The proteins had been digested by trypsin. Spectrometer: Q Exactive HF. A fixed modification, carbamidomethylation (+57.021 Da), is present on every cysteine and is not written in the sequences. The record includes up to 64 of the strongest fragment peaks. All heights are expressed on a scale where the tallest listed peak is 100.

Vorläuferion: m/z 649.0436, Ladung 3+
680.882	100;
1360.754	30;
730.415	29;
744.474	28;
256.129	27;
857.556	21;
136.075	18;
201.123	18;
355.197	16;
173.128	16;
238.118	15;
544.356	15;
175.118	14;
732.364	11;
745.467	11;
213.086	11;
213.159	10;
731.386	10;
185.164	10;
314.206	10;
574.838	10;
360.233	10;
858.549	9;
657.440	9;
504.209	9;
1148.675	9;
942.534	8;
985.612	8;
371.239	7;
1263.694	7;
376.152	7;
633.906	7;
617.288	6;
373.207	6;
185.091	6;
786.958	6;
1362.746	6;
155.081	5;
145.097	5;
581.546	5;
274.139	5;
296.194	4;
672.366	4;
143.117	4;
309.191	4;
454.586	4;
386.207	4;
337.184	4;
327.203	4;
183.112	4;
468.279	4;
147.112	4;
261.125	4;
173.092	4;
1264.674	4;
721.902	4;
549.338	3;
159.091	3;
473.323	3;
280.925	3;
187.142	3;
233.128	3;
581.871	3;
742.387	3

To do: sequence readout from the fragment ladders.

For precursor m/z 649.0436 and charge 3+: neutral mass 1944.109 Da.

The y series is read from the C-terminus and starts from water plus a proton (19.018):
y1 175.118: +156.100 = R
y3 360.233: +185.115 = a gap (could be G + K, in either order)
y4 473.323: +113.090 = L/I
y5 544.356: +71.033 = A
y6 657.440: +113.084 = L/I
y7 744.474: +87.034 = S
y8 857.556: +113.082 = L/I
y9 985.612: +128.056 = Q
y10 1148.675: +163.063 = Y
y11 1263.694: +115.019 = D
y12 1360.754: +97.060 = P
Mass difference, last y ion to MH+: 584.36 = a stretch that the mass alone does not identify

Reading the b ions from the N-terminus, with a proton (1.007) as the start:
b2 173.092: +172.085 = a gap (could be A + T, in either order)
b3 274.139: +101.047 = T
b4 373.207: +99.068 = V

The complement of y 1360.754 lies 212.16 from b 373.207: a gap (could be L/I + V, in either order)

Reading, N- to C-terminus: [gap 172.085]TV[gap 212.16]PDYQLSLAL[gap 185.115]R (unresolved stretches are given as masses). L = Leu or Ile.

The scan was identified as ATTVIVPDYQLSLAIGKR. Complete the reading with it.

Gap 172.085 -> AT (172.085)
Gap 212.16 -> IV (212.152)
Gap 185.115 -> GK (185.116)
Calculated mass 1944.104 Da; observed 1944.109 Da.

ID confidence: almost certain
Fragment ions: immonium Y 136.075, a2 145.097, b2-18 155.081, b2 173.092, internal TV-28 173.128, y1 175.118, internal TV-18 183.112, internal PD-28 185.091, internal VI-28 185.164, internal TV 201.123, internal PD 213.086, internal VI 213.159, b3-18 256.129, b3 274.139, internal TVI-18 296.194, internal TVI 314.206, b4-18 355.197, y3 360.233, b4 373.207, internal PDY 376.152, b5-18 468.279, y4 473.323, internal PDYQ 504.209, y5 544.356, y10(2+) 574.838, internal PDYQL 617.288, y6 657.440, y12-17(2+) 672.366, y12(2+) 680.882, y13-17(2+) 721.902, y13(2+) 730.415, y7 744.474, y14(2+) 786.958, y8 857.556, y9 985.612, y10 1148.675, y11 1263.694, y12 1360.754